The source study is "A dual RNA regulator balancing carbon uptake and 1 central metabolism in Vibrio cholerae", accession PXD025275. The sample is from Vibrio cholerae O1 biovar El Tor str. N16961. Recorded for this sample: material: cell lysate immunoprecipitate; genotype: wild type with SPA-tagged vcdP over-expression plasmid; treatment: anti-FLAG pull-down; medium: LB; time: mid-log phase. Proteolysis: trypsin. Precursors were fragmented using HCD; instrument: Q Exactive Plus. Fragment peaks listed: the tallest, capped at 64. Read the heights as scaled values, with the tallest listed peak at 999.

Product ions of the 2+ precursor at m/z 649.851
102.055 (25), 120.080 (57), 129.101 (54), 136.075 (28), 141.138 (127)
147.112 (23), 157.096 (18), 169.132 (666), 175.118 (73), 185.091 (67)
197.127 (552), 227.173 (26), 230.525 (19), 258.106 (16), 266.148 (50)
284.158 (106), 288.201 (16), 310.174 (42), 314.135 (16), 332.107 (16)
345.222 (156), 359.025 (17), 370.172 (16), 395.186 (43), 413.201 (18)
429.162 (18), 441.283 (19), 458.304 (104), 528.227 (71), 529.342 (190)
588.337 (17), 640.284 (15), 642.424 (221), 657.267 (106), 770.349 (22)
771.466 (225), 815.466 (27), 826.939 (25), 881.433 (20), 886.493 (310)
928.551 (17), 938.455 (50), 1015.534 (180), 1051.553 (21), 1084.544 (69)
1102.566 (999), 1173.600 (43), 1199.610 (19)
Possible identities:
#1 [Delta:H(2)C(2)]-VASEDELAIGLR (leaning)
Fragment assignments: imm(E) 102.055 | a2 169.132 | y1 175.118 | b2 197.127 | b3-H2O 266.148 | b3 284.158 | y2 288.201 | int SED 332.107 | y3 345.222 | b4-H2O 395.186 | b4 413.201 | y4-NH3 441.283 | y4 458.304 | b5 528.227 | y5 529.342 | y6 642.424 | b6 657.267 | b7 770.349 | y7 771.466 | y8 886.493 | y9 1015.534 | y10 1102.566 | y11 1173.600